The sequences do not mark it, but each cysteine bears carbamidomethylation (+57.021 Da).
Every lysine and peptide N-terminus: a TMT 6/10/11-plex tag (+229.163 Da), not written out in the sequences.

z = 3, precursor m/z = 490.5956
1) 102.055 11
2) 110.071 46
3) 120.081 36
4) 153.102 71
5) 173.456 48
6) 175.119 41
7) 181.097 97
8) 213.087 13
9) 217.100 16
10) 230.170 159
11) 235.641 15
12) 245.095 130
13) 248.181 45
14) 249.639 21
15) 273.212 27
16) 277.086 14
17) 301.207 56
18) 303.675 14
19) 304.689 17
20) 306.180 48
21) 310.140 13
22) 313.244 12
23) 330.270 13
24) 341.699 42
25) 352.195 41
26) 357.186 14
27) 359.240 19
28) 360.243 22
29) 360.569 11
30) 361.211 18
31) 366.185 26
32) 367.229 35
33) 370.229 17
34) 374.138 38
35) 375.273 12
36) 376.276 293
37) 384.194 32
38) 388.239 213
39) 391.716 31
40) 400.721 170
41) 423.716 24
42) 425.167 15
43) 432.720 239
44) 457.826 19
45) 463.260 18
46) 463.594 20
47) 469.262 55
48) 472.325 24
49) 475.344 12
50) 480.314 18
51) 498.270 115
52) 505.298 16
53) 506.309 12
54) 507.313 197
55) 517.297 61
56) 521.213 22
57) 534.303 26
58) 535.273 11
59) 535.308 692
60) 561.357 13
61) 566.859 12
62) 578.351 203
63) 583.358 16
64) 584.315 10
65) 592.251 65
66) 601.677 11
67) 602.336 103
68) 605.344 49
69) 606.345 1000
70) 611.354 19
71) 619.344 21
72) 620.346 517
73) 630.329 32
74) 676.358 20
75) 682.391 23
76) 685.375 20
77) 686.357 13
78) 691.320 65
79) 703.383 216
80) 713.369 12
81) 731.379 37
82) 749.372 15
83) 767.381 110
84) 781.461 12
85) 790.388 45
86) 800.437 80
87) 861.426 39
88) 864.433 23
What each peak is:
376.276	y(1) +K
620.346	y(3) +ED
767.381	y(4) +M(+15.99)
384.194	y(4)(2+)
864.433	y(5) +P
432.720	y(5)(2+)
301.207	b(1) +A
388.239	b(2) +S
535.308	b(3) +F
606.345	b(4) +A
602.336	y(3)-H2O
703.383	y(4)-CH4SO
749.372	y(4)-H2O
352.195	y(4)-CH4SO(2+)
800.437	y(5)-CH4SO
400.721	y(5)-CH4SO(2+)
423.716	y(5)-H2O(2+)
370.229	b(2)-H2O
517.297	b(3)-H2O
273.212	a(1)
360.243	a(2)
507.313	a(3)
578.351	a(4)
469.262	prec-CH4SO(3+)
217.100	internal-PM(+15.99)-CO
245.095	internal-PM(+15.99)
277.086	internal-M(+15.99)E
374.138	internal-PM(+15.99)E
102.055	Imm-E
120.081	Imm-F
230.170	cleaved tag
Hits:
1. ASFAPM(+15.99)EDK (near certain, 99%)
Mods: oxidation on M6; Chemical formula: C59[13C]8H106N12[15N]2O20S; Mass error: +0.8 ppm; Matched intensity: 75%; Bond coverage: 7 of 8; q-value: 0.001; Protein: Outer dense fiber protein 2 (ODF2, Q5BJF6); Protein positions: 513-521; Order not shown by the fragments: E7-D8

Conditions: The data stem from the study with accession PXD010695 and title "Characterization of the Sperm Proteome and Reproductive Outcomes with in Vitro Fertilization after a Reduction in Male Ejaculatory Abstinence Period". Source species: Homo sapiens. Proteolytic enzyme: trypsin. The instrument in this experiment was Orbitrap Fusion; ions were fragmented by HCD.